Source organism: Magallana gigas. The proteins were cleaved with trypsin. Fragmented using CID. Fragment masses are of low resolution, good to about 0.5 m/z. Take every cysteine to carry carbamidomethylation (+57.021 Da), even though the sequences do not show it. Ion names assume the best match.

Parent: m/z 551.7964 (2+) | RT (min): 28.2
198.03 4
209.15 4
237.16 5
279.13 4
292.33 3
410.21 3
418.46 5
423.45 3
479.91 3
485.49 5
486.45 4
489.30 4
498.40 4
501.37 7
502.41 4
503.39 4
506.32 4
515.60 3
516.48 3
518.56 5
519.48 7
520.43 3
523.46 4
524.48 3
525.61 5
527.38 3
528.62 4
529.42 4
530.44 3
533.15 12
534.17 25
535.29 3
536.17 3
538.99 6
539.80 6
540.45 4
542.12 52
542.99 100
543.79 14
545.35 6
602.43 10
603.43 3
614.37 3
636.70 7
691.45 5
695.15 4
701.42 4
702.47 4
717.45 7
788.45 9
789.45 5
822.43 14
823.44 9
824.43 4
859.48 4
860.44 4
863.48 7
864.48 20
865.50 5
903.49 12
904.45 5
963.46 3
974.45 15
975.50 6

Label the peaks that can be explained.
489.30: y4, 602.43: y5 +I, 717.45: y6 +D, 788.45: y7 +A, 903.49: y8 +D, 974.45: y9 +A, 501.37: b5, 614.37: b6 +I, 542.99: precursor-H2O++, 603.43: y5 iso1, 789.45: y7 iso1, 904.45: y8 iso1, 975.50: y9 iso1

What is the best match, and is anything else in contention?
  KADADINLSR	0.99

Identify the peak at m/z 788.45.
What appears at m/z 788.45 is y7, namely the last 7 residues (ADINLSR), charge 1+.

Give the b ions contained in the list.
b5 and b6.

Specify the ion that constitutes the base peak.
That peak, m/z 542.99, is precursor-H2O++: the whole peptide after loss of water.

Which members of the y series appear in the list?
y4, y5, y6, y7, y8 and y9.